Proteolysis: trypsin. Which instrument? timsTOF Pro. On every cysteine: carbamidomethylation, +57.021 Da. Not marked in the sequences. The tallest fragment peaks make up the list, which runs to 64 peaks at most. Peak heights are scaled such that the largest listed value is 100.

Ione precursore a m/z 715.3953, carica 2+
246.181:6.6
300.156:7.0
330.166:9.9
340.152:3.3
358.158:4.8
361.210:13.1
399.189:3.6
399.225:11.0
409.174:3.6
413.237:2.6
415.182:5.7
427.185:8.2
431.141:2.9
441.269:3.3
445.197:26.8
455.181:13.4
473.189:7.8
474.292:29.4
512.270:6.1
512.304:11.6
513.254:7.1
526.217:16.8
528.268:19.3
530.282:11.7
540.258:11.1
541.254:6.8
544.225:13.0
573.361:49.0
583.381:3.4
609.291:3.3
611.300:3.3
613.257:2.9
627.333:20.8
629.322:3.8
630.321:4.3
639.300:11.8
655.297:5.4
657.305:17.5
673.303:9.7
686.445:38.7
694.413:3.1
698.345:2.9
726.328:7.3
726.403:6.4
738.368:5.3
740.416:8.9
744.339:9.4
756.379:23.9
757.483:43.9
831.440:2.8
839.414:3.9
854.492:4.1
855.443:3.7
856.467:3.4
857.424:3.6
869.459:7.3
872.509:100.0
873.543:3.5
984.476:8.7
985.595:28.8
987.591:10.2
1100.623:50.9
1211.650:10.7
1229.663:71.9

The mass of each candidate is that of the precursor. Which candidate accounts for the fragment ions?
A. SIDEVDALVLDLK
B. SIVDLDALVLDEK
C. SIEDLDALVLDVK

C, which is SIEDLDALVLDVK. In terms of matched b and y ions, the counts are 3 for A, 1 for B and 15 for C.

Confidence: 0.99
Peak assignments: 246.181 y2, 361.210 y3, 474.292 y4, 573.361 y5, 686.445 y6, 757.483 y7, 872.509 y8, 985.595 y9, 1100.623 y10, 1229.663 y11, 330.166 b3, 445.197 b4, 673.303 b6, 744.339 b7, 857.424 b8, 854.492 y8-H2O, 1211.650 y11-H2O, 427.185 b4-H2O, 655.297 b6-H2O, 726.328 b7-H2O, 839.414 b8-H2O, 300.156 internal-LDA, 340.152 internal-IED-H2O, 358.158 internal-IED, 399.225 internal-DALV, 413.237 internal-LDAL, 415.182 internal-DLDA, 441.269 internal-LVLD, 473.189 internal-EDLD